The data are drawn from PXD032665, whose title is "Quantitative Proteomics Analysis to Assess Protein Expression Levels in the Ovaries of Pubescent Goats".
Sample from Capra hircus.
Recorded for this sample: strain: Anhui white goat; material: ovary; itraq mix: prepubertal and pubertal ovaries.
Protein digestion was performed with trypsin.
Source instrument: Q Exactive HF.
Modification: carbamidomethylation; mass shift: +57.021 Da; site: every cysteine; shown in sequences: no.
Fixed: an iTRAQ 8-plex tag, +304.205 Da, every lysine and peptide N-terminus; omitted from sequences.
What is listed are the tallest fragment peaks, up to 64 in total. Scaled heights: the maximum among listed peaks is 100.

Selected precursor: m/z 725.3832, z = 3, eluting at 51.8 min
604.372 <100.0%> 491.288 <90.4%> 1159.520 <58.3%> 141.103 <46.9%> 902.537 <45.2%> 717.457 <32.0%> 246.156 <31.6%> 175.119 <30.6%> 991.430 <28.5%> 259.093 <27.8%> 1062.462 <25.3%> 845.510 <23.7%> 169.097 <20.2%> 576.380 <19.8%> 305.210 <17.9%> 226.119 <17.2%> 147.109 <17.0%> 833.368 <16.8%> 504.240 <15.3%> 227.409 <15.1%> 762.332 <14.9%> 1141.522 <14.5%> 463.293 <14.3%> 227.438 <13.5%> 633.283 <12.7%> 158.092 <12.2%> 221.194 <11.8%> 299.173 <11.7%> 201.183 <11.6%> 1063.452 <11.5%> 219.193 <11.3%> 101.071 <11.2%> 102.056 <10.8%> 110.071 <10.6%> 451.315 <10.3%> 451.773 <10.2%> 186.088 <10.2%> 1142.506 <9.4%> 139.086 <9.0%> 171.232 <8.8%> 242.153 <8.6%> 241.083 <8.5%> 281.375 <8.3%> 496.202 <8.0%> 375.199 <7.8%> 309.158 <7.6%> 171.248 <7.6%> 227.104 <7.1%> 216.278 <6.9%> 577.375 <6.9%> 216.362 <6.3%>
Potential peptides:
1) WLLQGIPAGTAEEEEAR (99%)
Elemental formula: C89[13C]7H152N25[15N]O31 | Error: -2.0 ppm | Cleavages seen: 15 of 16 | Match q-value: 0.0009 | Observed mass: 2173.128 Da | Residues the ladder does not order: G9-T10
Interpreted peaks: 175.119 -> y1; 246.156 -> y2; 375.199 -> y3; 504.240 -> y4; 633.283 -> y5; 762.332 -> y6; 833.368 -> y7; 991.430 -> y9; 1062.462 -> y10; 1159.520 -> y11; 491.288 -> b1; 604.372 -> b2; 717.457 -> b3; 845.510 -> b4; 902.537 -> b5; 158.092 -> y1-NH3; 1141.522 -> y11-H2O; 1142.506 -> y11-NH3; 463.293 -> a1; 576.380 -> a2; 141.103 -> PA-CO internal; 169.097 -> PA internal; 186.088 -> QG internal; 226.119 -> PAG internal; 241.083 -> EE-H2O internal; 259.093 -> EE internal; 299.173 -> LQG internal; 101.071 -> Q immonium; 102.056 -> E immonium; 305.210 -> whole tag